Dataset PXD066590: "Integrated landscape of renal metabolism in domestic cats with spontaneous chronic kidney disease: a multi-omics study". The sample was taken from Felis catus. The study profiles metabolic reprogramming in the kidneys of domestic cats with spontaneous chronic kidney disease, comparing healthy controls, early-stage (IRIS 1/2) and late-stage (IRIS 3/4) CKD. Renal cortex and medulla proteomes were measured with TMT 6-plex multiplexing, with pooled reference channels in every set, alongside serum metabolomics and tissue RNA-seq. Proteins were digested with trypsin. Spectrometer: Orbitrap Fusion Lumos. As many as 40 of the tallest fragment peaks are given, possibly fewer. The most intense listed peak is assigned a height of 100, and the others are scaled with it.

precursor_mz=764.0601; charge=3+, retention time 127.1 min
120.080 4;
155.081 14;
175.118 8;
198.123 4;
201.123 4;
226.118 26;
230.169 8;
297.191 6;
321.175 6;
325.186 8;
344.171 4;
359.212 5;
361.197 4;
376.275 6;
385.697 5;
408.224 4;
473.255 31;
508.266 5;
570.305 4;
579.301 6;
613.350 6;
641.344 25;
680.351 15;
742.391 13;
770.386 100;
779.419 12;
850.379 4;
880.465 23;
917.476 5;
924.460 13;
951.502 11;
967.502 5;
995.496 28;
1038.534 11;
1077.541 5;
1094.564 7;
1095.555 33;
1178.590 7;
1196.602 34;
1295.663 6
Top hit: [+229.1629]-ENPAEPGAVTGSATVTAFWR (99%)
Mass error: -0.3 ppm
Bond coverage: 18 of 19
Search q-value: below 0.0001
Measured neutral mass: 2289.158 Da
Peak labels: b5 770.386, y11 1196.602, y10 1095.555, b2 473.255, b8 995.496, int PGA 226.118, b4 641.344, y7 880.465, y5 680.351, int PG 155.081, b7 924.460, a5 742.391, y6 779.419, y8 951.502, y9 1038.534, intact tag 230.169, int PGAV 325.186, y1 175.118, b9 1094.564, b10-NH3 1178.590, y4 579.301, a4 613.350, y12 1295.663, a8 967.502, b1 359.212, b9-NH3 1077.541, y3 508.266, y2 361.197, b3 570.305, y2-NH3 344.171, int VT 201.123, imm. F 120.080